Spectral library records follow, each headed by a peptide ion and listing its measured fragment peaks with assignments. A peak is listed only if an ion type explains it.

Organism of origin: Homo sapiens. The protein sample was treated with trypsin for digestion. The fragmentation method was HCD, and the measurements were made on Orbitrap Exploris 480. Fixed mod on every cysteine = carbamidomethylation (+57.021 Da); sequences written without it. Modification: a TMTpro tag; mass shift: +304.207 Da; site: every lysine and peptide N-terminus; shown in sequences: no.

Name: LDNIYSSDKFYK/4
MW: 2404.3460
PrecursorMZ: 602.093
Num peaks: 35
120.080 19 Imm-F
136.075 100 Imm-Y
157.060 1 int(SS-18)
175.071 1 int(SS)
223.107 4 int(YS-28)
230.077 1 int(DN)
233.092 1 int(YS-18)
251.102 4 int(YS)
272.087 2 int(SSD-18)
290.098 1 int(SSD)
305.214 19 tag ion
390.303 3 a1
418.298 13 b1
451.319 38 y1
533.324 24 b2
548.335 4 int(DK)
580.376 2 int(KF)
597.379 10 y4(2+)
614.382 26 y2
619.372 6 a3
635.367 9 int(SDK)
647.367 97 b3
654.892 4 y5(2+)
698.408 9 y6(2+)
722.398 9 int(SSDK)
732.456 15 a4
732.919 2 y7-18(2+)
741.925 19 y7(2+)
760.451 56 b4
782.437 2 int(SDKF)
814.447 1 b9-17(2+)
822.955 5 b9(2+)
823.455 12 y8(2+)
923.513 4 b5
1212.608 1 b8
Estimated confidence: 99%

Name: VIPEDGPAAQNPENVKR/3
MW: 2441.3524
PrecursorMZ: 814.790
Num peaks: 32
112.087 7 Imm-R-17
158.092 9 y1-17
175.119 92 y1
305.214 25 tag ion
342.129 5 int(PED)
376.287 24 a1
399.149 7 int(PEDG)
404.282 100 b1
410.769 6 y4(2+)
489.370 7 a2
517.366 97 b2
523.815 8 y6(2+)
680.383 6 y9(2+)
743.461 8 b4
764.428 9 y11(2+)
792.940 56 y12(2+)
820.528 9 y4
850.451 9 y13(2+)
858.486 31 b5
915.510 23 b6
954.991 5 y15-17(2+)
963.501 74 y15(2+)
1020.043 22 y16(2+)
1029.598 9 y6-17
1046.625 33 y6
1160.670 15 y7
1288.728 9 y8
1359.762 9 y9
1527.850 5 y11
1584.875 19 y12
1699.904 5 y13
1925.993 14 y15
Estimated confidence: 99%

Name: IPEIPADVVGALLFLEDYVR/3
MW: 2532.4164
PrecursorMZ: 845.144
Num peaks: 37
120.081 31 Imm-F
136.075 15 Imm-Y
158.092 3 y1-17
159.076 3 int(AD-28)
169.097 7 int(PA)
175.119 19 y1
187.071 4 int(AD)
215.139 5 int(EI-28)
227.103 4 int(PE)
242.150 6 int(GAL)
243.134 4 int(EI)
261.160 3 int(LF)
274.187 3 y2
284.124 76 int(PAD)
305.214 10 tag ion
383.192 10 int(PADV)
390.301 4 a1
418.298 40 b1
437.250 15 y3
539.282 4 int(PADVVG)
552.280 6 y4
623.304 4 int(PEIPAD)
644.393 30 b3
663.309 4 y5-18
681.319 9 y5
729.480 4 a4
757.477 100 b4
794.404 15 y6
925.568 4 b6
941.472 31 y7
1040.595 23 b7
1054.557 22 y8
1139.659 3 b8
1167.641 9 y9
1295.698 27 y11
1394.771 9 y12
1608.855 4 y14
Estimated confidence: 99%